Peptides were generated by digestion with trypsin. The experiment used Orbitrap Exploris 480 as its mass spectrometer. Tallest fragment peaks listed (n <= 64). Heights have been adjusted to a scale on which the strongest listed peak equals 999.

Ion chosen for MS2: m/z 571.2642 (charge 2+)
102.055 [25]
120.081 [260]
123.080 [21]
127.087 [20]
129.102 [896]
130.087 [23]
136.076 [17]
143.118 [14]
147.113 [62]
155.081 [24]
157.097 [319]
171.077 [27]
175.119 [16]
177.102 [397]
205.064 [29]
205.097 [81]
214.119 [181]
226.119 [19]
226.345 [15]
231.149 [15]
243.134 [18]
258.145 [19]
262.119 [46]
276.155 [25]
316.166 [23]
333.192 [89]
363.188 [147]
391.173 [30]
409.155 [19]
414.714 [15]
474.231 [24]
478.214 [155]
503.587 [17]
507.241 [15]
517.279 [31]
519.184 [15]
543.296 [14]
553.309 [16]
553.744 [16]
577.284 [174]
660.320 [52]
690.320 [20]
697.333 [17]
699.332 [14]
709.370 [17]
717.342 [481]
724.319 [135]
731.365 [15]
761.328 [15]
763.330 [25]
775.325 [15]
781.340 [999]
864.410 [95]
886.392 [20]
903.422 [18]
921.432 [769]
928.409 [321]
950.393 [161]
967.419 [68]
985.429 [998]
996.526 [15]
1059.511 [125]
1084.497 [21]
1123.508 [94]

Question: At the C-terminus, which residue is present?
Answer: K = lysine.

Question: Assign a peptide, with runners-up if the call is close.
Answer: GVGFGM[Oxidation]VDSEK - 99%

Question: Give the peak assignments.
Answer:
- imm(E), 102.06
- imm(F), 120.08
- a2, 129.10
- y1-NH3, 130.09
- y1, 147.11
- b2, 157.10
- internal GF-CO, 177.10
- internal GM[Oxidation], 205.06
- internal GF, 205.10
- b3, 214.12
- y2-H2O, 258.15
- internal GFG, 262.12
- y2, 276.16
- y3, 363.19
- y7²⁺, 391.17
- internal GFGM[Oxidation], 409.16
- y4, 478.21
- y5, 577.28
- y6-CH4SO, 660.32
- y7-CH4SO, 717.34
- y6, 724.32
- b8-H2O, 761.33
- y7-H2O, 763.33
- y7, 781.34
- y8-CH4SO, 864.41
- y9-CH4SO, 921.43
- y8, 928.41
- y9-H2O, 967.42
- y9, 985.43
- y10, 1084.50

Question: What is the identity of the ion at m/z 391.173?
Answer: The ion at m/z 391.173 is y7²⁺, corresponding to the last 7 residues (GMVDSEK), charge 2+.

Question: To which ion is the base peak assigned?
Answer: That peak, m/z 781.340, is y7: the last 7 residues (GMVDSEK), charge 1+.

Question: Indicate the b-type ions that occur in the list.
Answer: b2 and b3.

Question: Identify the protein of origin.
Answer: Calsequestrin (CASQ1, A0A8C6FVT7, Moschus moschiferus), residues 103 to 113.